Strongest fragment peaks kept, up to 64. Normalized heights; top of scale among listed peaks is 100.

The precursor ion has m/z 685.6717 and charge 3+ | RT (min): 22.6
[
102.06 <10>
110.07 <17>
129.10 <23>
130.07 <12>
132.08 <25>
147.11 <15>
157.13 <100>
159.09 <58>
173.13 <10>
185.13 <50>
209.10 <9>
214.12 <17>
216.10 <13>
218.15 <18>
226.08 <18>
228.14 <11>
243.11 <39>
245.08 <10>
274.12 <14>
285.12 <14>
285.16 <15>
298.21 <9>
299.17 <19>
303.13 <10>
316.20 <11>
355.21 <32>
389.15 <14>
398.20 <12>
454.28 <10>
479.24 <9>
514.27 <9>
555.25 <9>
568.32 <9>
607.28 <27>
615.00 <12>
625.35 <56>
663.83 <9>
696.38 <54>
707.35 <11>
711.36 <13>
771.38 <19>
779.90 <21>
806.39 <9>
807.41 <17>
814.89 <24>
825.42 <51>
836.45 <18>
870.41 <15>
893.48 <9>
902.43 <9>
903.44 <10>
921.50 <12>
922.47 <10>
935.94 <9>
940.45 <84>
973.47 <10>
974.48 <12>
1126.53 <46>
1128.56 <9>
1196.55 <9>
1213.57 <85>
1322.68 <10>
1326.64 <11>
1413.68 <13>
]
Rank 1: ALNQSGASISWDEAGNVHAK
How sure: 99%
Formula: C87H135N27O31
Calculated mass: 2053.9817 Da
Precursor mass error: +5.6 ppm
Matched intensity: 78%
Cleavages seen: 17 of 19
Protein: Enolpyruvate transferase domain-containing protein (DVU_0843, Q72DT6)
Taxon: Nitratidesulfovibrio vulgaris
Order taken from the database: A1-L2, G6-A7
Fragment matches: y1 (147.11) | y2 (218.15) | y3 (355.21) | y4 (454.28) | y5 (568.32) | y6 (625.35) | y7 (696.38) | y8 (825.42) | y9 (940.45) | y10 (1126.53) | y11 (1213.57) | y11²⁺ (607.28) | y12 (1326.64) | y12²⁺ (663.83) | y13 (1413.68) | y13²⁺ (707.35) | y15²⁺ (771.38) | y16²⁺ (814.89) | y18²⁺ (935.94) | b2 (185.13) | b3 (299.17) | b5 (514.27) | y1-H2O (129.10) | y8-H2O (807.41) | y10-NH3²⁺ (555.25) | y11-NH3 (1196.55) | y17-NH3²⁺ (870.41) | a2 (157.13) | int. HA (209.10) | int. NV (214.12) | int. QS (216.10) | int. LN (228.14) | int. NQ (243.11) | int. DE (245.08) | int. SW (274.12) | int. SGAS (303.13) | int. SWD (389.15) | imm. E (102.06) | imm. H (110.07) | imm. W (159.09)

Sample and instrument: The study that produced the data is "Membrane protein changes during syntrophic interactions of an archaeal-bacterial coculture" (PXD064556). Species listed for the study: Nitratidesulfovibrio vulgaris str. Hildenborough and Methanococcus maripaludis S2. Sample conditions: material: whole cells; medium: CCMA medium, anaerobic, 37 °C; time: stationary phase. Digestion: trypsin. Instrument and fragmentation method: Orbitrap Exploris 480, HCD.